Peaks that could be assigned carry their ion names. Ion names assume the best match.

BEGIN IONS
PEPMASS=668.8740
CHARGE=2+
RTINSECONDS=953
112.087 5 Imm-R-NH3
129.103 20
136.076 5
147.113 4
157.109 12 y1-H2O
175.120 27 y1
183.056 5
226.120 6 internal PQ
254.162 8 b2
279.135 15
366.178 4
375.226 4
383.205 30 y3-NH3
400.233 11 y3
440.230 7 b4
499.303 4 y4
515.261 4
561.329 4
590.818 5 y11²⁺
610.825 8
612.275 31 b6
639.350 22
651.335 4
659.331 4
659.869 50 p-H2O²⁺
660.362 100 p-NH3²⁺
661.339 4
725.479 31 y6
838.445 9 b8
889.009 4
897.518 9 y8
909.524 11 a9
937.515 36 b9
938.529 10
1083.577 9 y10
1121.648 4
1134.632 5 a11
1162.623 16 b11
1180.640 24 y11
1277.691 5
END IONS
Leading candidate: RPGEGDIIVPQR (secure)
Mods: none
Elemental formula: C57H97N19O18
Calculated mass: 1335.7259 Da
Bonds covered: 7 of 11
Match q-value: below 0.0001
Protein: Anaerobic glycerol-3-phosphate dehydrogenase, subunit A, truncation (DVU_2673, Q728D0)
Protein positions: 243-254
Species: Nitratidesulfovibrio vulgaris
Order taken from the database: G3-E4, G5-D6, P10-Q11

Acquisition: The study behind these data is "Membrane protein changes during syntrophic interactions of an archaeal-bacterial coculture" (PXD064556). Organisms in this study: Nitratidesulfovibrio vulgaris str. Hildenborough and Methanococcus maripaludis S2. Sample conditions: material: whole cells; medium: CCMA medium, anaerobic, 37 °C; time: stationary phase. The proteins had been digested by trypsin. Measured on Orbitrap Exploris 480 (HCD).